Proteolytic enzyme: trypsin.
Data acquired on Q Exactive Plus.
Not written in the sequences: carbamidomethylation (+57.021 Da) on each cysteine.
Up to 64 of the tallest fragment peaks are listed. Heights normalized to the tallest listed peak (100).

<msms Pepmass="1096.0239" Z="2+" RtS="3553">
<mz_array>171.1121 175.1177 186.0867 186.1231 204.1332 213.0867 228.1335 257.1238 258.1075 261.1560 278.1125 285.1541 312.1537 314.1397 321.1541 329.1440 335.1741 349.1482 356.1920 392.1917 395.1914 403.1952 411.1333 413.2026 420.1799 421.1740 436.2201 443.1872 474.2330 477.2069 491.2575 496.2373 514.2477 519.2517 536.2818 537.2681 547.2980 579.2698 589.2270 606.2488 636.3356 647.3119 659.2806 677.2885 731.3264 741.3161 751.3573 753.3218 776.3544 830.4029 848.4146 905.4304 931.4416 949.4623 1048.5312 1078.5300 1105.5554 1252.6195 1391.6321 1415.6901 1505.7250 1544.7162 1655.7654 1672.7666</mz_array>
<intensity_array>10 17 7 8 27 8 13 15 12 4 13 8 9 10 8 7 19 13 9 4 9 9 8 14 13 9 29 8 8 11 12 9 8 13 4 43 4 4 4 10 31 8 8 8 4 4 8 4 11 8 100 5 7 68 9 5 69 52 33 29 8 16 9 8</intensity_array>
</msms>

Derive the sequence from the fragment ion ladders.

The precursor m/z of 1096.0239 at charge 2+ translates to a neutral mass of 2190.033 Da.

The y series is read from the C-terminus and starts from water plus a proton (19.018):
y2 204.1332: +185.1154 = a mass that would fit G + K
y3 335.1741: +131.0409 = M
y4 436.2201: +101.0460 = T
y5 537.2681: +101.0480 = T
y6 636.3356: +99.0675 = V
y7 751.3573: +115.0217 = D
y8 848.4146: +97.0573 = P
y9 949.4623: +101.0477 = T
y10 1048.5312: +99.0689 = V
y11 1105.5554: +57.0242 = G
y12 1252.6195: +147.0641 = F
y13 1415.6901: +163.0706 = Y
y14 1544.7162: +129.0261 = E
The last y ion falls 646.32 short of MH+, which corresponds to a stretch of undetermined residues

From a start of one proton (1.007), the b ions read from the N-terminal end:
b2 171.1121: +170.1048 = a mass that would fit A + V, or G + L/I
b 519.2517: +348.1396 = a stretch of undetermined residues
b 647.3119: +128.0602 = Q
b 776.3544: +129.0425 = E

Reading, N- to C-terminus: (170.1048 Da)(348.1396 Da)QEYFGVTPDVTTM(185.1154 Da) (unresolved stretches are given as masses).

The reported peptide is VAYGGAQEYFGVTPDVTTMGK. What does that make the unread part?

VA weighs 170.106, for the gap of 170.1048.
YGGA weighs 348.143, for the gap of 348.1396.
GK weighs 185.116, for the gap of 185.1154.
The whole peptide comes to 2190.030 Da, against 2190.033 measured.

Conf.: near certain, 99%
Annotated peaks:
204.1332 y2
335.1741 y3
436.2201 y4
537.2681 y5
636.3356 y6
751.3573 y7
848.4146 y8
949.4623 y9
1048.5312 y10
1105.5554 y11
1252.6195 y12
1415.6901 y13
1544.7162 y14
171.1121 b2
519.2517 b6
647.3119 b7
776.3544 b8
186.1231 y2-H2O
830.4029 y8-H2O
1655.7654 y15-NH3
491.2575 a6
186.0867 GGA internal
213.0867 PD internal
257.1238 GAQ internal
258.1075 QE internal
278.1125 YGG internal
312.1537 PDV internal
329.1440 AQE internal
349.1482 AYGG internal
413.2026 VTPD internal
514.2477 PDVTT internal